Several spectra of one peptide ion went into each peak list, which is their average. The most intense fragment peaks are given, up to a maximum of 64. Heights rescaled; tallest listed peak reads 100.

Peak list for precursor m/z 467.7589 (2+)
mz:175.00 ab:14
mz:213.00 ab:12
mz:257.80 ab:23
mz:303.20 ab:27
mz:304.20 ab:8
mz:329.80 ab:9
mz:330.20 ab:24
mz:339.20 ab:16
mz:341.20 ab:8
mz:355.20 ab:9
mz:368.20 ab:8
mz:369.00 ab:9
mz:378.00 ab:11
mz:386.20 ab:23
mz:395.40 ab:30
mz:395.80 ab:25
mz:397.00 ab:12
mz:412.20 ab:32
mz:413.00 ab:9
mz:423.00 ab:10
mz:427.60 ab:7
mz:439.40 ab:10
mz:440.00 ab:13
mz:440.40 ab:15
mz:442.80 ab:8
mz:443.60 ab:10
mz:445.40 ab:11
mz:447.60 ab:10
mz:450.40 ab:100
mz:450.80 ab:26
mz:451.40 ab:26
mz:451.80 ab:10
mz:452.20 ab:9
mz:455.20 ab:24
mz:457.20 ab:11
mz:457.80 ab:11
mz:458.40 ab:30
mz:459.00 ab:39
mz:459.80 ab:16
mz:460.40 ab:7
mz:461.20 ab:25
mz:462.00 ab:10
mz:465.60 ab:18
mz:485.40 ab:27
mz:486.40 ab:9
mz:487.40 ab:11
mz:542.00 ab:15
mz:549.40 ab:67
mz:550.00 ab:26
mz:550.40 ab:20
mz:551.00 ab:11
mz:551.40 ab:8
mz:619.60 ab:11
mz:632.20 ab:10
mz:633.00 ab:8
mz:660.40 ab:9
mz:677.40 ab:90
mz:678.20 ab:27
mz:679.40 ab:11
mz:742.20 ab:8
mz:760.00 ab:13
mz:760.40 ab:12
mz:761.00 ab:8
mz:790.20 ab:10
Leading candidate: SGIQVFQR, 99%
Mods: none
Chemical formula: C41H67N13O12
Identified fragments:
mz:175.00 ab:14 "y_1"
mz:213.00 ab:12 "?"
mz:257.80 ab:23 "?"
mz:303.20 ab:27 "y_2"
mz:304.20 ab:8 "?"
mz:329.80 ab:9 "?"
mz:330.20 ab:24 "?"
mz:339.20 ab:16 "?"
mz:341.20 ab:8 "?"
mz:355.20 ab:9 "?"
mz:368.20 ab:8 "b_4-H2O"
mz:369.00 ab:9 "?"
mz:378.00 ab:11 "?"
mz:386.20 ab:23 "b_4"
mz:395.40 ab:30 "?"
mz:395.80 ab:25 "?"
mz:397.00 ab:12 "?"
mz:412.20 ab:32 "?"
mz:413.00 ab:9 "?"
mz:423.00 ab:10 "?"
mz:427.60 ab:7 "?"
mz:439.40 ab:10 "?"
mz:440.00 ab:13 "?"
mz:440.40 ab:15 "?"
mz:442.80 ab:8 "?"
mz:443.60 ab:10 "?"
mz:445.40 ab:11 "?"
mz:447.60 ab:10 "?"
mz:450.40 ab:100 "y_3"
mz:450.80 ab:26 "?"
mz:451.40 ab:26 "?"
mz:451.80 ab:10 "?"
mz:452.20 ab:9 "?"
mz:455.20 ab:24 "?"
mz:457.20 ab:11 "?"
mz:457.80 ab:11 "?"
mz:458.40 ab:30 "?"
mz:459.00 ab:39 "precursor-H2O²⁺"
mz:459.80 ab:16 "?"
mz:460.40 ab:7 "?"
mz:461.20 ab:25 "?"
mz:462.00 ab:10 "?"
mz:465.60 ab:18 "?"
mz:485.40 ab:27 "b_5"
mz:486.40 ab:9 "b_5+i"
mz:487.40 ab:11 "?"
mz:542.00 ab:15 "?"
mz:549.40 ab:67 "y_4"
mz:550.00 ab:26 "?"
mz:550.40 ab:20 "?"
mz:551.00 ab:11 "?"
mz:551.40 ab:8 "?"
mz:619.60 ab:11 "?"
mz:632.20 ab:10 "?"
mz:633.00 ab:8 "?"
mz:660.40 ab:9 "?"
mz:677.40 ab:90 "y_5"
mz:678.20 ab:27 "?"
mz:679.40 ab:11 "?"
mz:742.20 ab:8 "?"
mz:760.00 ab:13 "?"
mz:760.40 ab:12 "b_7"
mz:761.00 ab:8 "?"
mz:790.20 ab:10 "?"

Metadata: The sample derives from Danio rerio. Precursor fragmentation: CID. Fragment m/z values are accurate only to about 0.5.